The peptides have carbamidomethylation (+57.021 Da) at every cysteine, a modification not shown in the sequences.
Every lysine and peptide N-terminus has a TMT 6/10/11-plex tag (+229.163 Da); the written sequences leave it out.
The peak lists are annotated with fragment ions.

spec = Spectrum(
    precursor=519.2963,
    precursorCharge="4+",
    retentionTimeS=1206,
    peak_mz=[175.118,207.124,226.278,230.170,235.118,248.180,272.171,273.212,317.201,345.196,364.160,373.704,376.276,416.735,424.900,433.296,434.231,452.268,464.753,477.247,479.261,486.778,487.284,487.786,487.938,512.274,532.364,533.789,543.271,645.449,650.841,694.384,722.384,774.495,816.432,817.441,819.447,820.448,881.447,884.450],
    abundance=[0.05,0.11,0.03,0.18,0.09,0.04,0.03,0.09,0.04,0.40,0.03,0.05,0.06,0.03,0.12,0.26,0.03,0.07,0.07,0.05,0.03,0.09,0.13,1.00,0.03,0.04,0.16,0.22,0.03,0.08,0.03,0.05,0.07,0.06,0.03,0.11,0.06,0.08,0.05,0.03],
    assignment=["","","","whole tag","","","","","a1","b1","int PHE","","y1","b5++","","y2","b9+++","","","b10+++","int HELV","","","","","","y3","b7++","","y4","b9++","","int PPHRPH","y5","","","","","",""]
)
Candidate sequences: {"DPPHRPHPHELVGK": 0.99}
PTMs: only the fixed ones | Chemical formula: C88[13C]8H150N26[15N]2O23 | Calculated mass: 2073.1638 Da | Precursor error: -3.7 ppm | Explained intensity: 41% | Cleavages seen: 8 of 13 | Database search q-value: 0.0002 | Organism: Homo sapiens | Observed mass: 2073.156 Da

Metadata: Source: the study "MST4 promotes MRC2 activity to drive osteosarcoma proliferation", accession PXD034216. Source species: Homo sapiens. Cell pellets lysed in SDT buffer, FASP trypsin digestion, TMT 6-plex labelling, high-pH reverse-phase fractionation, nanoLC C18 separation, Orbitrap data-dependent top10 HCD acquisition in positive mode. Sample conditions: strain: SaOS-2; material: osteosarcoma cells; tmt mix: MST4 overexpression and empty vector control, three replicates each. Protein cleavage by trypsin. The peptide ions were fragmented by HCD; the mass spectrometer was Orbitrap Fusion.